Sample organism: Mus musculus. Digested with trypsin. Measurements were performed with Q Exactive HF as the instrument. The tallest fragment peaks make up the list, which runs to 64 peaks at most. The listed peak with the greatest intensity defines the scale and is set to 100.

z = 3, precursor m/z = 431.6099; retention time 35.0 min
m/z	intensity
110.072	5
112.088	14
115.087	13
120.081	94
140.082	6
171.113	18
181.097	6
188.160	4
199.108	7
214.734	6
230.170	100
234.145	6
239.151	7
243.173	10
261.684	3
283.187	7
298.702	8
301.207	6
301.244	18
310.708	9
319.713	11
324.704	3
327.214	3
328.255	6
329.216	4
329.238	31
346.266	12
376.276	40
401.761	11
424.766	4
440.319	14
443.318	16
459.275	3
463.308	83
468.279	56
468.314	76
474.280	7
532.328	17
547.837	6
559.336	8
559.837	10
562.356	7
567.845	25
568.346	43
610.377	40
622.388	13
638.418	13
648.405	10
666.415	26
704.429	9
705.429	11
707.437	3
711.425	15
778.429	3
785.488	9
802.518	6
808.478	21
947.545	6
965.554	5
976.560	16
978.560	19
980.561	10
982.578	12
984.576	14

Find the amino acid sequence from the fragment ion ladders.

Precursor m/z = 431.6099, charge = 3+, neutral mass = 1291.808 Da.

y ladder, starting at 19.018 for water plus a proton, read from the C-terminus:
y1 376.276: +357.258 = K(+229.16)
y2 463.308: +87.032 = S
y3 610.377: +147.069 = F
y4 711.425: +101.048 = T
y5 808.478: +97.053 = P
MH+ minus the last y ion: 484.34 = maybe R + V, after taking off the terminal +229.16; order not shown

Putting the steps together: [484.34]PTFSK(tmt). This is not a full sequence.

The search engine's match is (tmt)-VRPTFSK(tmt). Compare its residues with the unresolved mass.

Gap 484.34 -> (tmt)-VR (484.332)
Calculated mass 1291.802 Da; observed 1291.808 Da.

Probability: 99%
Fragment matches: 112.09 imm(R-NH3) | 120.08 imm(F) | 171.11 internal PT-CO | 181.10 internal PT-H2O | 199.11 internal PT | 230.17 whole tag | 243.17 b2++ | 283.19 b3-NH3++ | 301.24 a1+ | 329.24 b1+ | 376.28 y1+ | 459.28 b6++ | 463.31 y2+ | 468.31 b2-NH3+ | 474.28 y6-NH3++ | 610.38 y3+ | 666.42 b4-NH3+ | 711.43 y4+ | 808.48 y5+ | 947.55 y6-NH3+